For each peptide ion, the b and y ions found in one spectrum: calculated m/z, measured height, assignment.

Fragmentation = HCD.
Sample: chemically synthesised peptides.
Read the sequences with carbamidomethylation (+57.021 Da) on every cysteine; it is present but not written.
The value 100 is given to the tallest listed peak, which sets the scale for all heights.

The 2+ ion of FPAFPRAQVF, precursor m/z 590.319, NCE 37
166.09 25 = y1+
245.13 27 = b2+
265.15 5 = y2+
316.17 25 = b3+
458.25 2 = b8++
463.23 2 = b4+
516.78 7 = y9++
620.35 4 = y5+
717.40 99 = y6+
787.42 2 = b7+
864.47 58 = y7+
915.48 7 = b8+
935.51 100 = y8+
1014.55 3 = b9+
1032.56 26 = y9+

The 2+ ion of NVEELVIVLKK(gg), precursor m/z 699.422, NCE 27
214.12 42 = b2+
261.16 19 = y1+
343.16 22 = b3+
389.25 34 = y2+
472.20 42 = b4+
502.33 37 = y3+
585.29 43 = b5+
592.87 15 = y9++
601.40 48 = y4+
642.40 14 = y10++
684.36 37 = b6+
714.49 100 = y5+
797.44 18 = b7+
813.56 72 = y6+
896.51 12 = b8+
926.64 35 = y7+
1009.59 4 = b9+
1055.68 34 = y8+
1184.72 66 = y9+
1283.79 2 = y10+

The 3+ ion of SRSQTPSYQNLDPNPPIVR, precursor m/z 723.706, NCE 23
175.12 4 = y1+
244.14 2 = b2+
274.19 4 = y2+
291.19 15 = y5++
396.74 67 = y7++
454.25 8 = y8++
459.23 4 = b4+
484.32 4 = y4+
518.25 7 = b9++
560.28 34 = b5+
567.82 1 = y10++
575.27 24 = b10++
581.38 33 = y5+
631.81 39 = b11++
689.32 35 = b12++
695.42 6 = y6+
713.38 1 = y12++
737.85 2 = b13++
744.36 8 = b7+
792.47 100 = y7+
794.87 4 = b14++
805.42 7 = y14++
843.40 1 = b15++
855.94 2 = y15++
907.50 37 = y8+
948.47 1 = b17++
1020.58 7 = y9+
1035.49 13 = b9+
1134.63 7 = y10+
1149.53 6 = b10+
1262.61 7 = b11+
1377.64 28 = b12+
1588.73 3 = b14+

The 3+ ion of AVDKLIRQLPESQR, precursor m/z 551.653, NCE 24
171.11 21 = b2+
175.12 5 = y1+
286.14 7 = b3+
308.66 16 = y5++
390.21 5 = y3+
398.76 6 = b7++
414.23 3 = b4+
462.78 9 = b8++
507.28 11 = y8++
519.25 3 = y4+
519.33 53 = b9++
527.32 8 = b5+
563.82 30 = y9++
567.85 2 = b10++
616.30 59 = y5+
620.36 46 = y10++
640.40 3 = b6+
675.89 1 = b12++
684.41 25 = y11++
729.39 2 = y6+
739.92 2 = b13++
741.92 100 = y12++
791.46 3 = y13++
857.45 4 = y7+
1037.65 4 = b9+

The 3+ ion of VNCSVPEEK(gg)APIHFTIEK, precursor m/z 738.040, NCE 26
147.11 3 = y1+
214.12 8 = b2+
276.16 2 = y2+
374.15 5 = b3+
461.18 4 = b4+
492.78 2 = y8++
560.25 3 = b5+
637.36 2 = y5+
649.37 2 = y10++
713.89 3 = y11++
719.85 2 = b12++
774.41 2 = y6+
778.41 2 = y12++
826.94 100 = y13++
876.47 9 = y14++
919.99 13 = y15++
984.55 9 = y8+
1000.00 15 = y16++
1055.59 4 = y9+
1057.02 3 = y17++
1652.86 1 = y13+

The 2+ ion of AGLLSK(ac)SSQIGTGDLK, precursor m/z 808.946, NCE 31
129.07 1 = b2+
147.11 9 = y1+
242.15 78 = b3+
260.20 23 = y2+
355.23 10 = b4+
375.22 5 = y3+
432.25 16 = y4+
442.27 7 = b5+
533.29 15 = y5+
588.32 4 = y11++
590.31 77 = y6+
612.37 5 = b6+
631.83 5 = y12++
679.35 5 = b14++
688.38 5 = y13++
699.40 3 = b7+
703.40 34 = y7+
786.44 3 = b8+
831.46 11 = y8+
914.49 3 = b9+
918.49 44 = y9+
1005.52 100 = y10+
1027.58 3 = b10+
1175.63 38 = y11+
1262.66 82 = y12+
1375.74 11 = y13+

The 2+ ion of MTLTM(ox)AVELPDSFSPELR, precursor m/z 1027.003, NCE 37
175.12 23 = y1+
233.10 11 = b2+
288.20 38 = y2+
514.30 19 = y4+
601.33 12 = y5+
748.40 6 = y6+
835.43 81 = y7+
950.46 6 = y8+
1047.51 100 = y9+
1160.59 30 = y10+
1289.64 37 = y11+
1388.71 20 = y12+
1459.74 19 = y13+